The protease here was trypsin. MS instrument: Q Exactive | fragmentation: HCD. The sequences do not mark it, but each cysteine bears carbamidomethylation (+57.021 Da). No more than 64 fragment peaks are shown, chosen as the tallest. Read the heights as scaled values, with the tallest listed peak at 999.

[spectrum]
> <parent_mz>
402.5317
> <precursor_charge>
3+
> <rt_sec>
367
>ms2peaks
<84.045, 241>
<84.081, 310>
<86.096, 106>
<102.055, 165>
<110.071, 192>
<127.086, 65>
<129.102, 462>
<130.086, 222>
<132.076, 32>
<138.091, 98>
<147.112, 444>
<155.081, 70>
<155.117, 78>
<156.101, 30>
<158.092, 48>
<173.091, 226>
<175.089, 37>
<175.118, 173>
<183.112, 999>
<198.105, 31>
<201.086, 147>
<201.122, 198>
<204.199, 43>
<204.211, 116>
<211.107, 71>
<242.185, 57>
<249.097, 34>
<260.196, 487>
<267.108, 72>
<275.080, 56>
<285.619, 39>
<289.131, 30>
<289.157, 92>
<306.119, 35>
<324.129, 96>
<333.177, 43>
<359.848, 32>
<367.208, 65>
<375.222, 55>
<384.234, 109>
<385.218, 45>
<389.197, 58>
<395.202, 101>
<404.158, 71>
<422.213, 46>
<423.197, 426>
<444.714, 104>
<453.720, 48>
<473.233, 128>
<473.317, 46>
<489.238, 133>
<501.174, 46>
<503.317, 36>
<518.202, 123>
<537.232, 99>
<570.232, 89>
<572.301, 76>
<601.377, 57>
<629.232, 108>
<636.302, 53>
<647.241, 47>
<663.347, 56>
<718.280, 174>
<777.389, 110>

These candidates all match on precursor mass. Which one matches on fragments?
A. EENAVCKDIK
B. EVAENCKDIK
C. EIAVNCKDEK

Candidate B. The b and y ions that match come to 5 for A, 9 for B and 1 for C.

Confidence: 0.99
Interpreted peaks: 84.045 is E-H2O immonium; 84.081 is K-NH3 immonium; 86.096 is L/I immonium; 102.055 is a1; 129.102 is y1-H2O; 130.086 is y1-NH3; 147.112 is y1; 201.122 is a2; 211.107 is b2-H2O; 242.185 is y2-H2O; 260.196 is y2; 375.222 is y3; 389.197 is y6++; 404.158 is CKD internal; 444.714 is y7-H2O++; 453.720 is y7++; 489.238 is y8++; 503.317 is y4; 518.202 is NCKD internal; 663.347 is y5; 777.389 is y6